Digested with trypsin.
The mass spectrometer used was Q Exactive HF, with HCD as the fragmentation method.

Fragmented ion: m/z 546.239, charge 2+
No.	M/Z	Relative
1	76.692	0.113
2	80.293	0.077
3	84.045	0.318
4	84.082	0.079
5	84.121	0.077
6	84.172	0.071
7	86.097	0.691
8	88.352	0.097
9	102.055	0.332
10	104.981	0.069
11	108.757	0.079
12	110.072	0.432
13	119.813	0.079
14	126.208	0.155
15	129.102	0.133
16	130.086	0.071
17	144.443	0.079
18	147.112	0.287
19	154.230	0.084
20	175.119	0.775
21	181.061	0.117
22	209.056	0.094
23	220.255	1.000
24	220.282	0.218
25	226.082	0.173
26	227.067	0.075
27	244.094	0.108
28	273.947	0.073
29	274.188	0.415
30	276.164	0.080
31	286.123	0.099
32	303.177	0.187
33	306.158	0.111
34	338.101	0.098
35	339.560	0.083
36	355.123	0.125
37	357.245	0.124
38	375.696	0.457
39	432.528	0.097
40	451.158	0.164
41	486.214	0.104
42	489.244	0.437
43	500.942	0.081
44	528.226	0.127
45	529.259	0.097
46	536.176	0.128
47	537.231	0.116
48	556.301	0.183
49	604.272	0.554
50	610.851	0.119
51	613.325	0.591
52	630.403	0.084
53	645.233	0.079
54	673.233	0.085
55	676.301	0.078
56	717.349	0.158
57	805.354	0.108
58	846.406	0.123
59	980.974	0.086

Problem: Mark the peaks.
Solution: 84.045 [a1], 86.097 [imm(L/I)], 110.072 [imm(H)], 175.119 [y1], 209.056 [b2-H2O], 227.067 [b2], 306.158 [y2], 375.696 [y6 2+], 536.176 [b5], 537.231 [precursor-H2O 2+], 556.301 [y4], 613.325 [y5], 673.233 [b6]

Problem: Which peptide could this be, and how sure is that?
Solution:
* (pyro)-QDDHGHIMR (prob. 0.99)